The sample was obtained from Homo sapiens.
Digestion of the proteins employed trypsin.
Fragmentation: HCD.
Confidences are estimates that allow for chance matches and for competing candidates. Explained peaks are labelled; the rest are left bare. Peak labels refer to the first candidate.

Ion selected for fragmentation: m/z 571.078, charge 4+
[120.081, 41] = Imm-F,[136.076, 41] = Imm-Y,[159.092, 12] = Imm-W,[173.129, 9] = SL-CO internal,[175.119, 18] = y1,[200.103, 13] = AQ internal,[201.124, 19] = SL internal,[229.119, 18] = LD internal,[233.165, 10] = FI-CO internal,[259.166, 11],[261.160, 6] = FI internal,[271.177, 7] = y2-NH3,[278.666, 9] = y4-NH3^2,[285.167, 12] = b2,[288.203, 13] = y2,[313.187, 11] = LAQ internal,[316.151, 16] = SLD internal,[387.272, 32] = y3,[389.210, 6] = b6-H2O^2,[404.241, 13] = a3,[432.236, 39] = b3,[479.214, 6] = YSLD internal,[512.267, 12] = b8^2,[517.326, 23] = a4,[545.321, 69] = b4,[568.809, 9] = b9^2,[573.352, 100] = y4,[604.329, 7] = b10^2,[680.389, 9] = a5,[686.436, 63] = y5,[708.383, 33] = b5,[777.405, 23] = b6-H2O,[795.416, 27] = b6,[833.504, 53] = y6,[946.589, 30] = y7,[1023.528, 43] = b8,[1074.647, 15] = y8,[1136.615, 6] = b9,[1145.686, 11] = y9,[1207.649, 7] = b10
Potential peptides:
1. RQFIYSLDLAQLFIWVLR: 0.99
Modified residues: none; Calculated mass: 2280.2783 Da; Bonds covered: 15 of 17; Source protein: GDP-L-fucose synthase (GFUS, Q13630); Taxon: Homo sapiens; Order not shown by the fragments: R1-Q2, L7-D8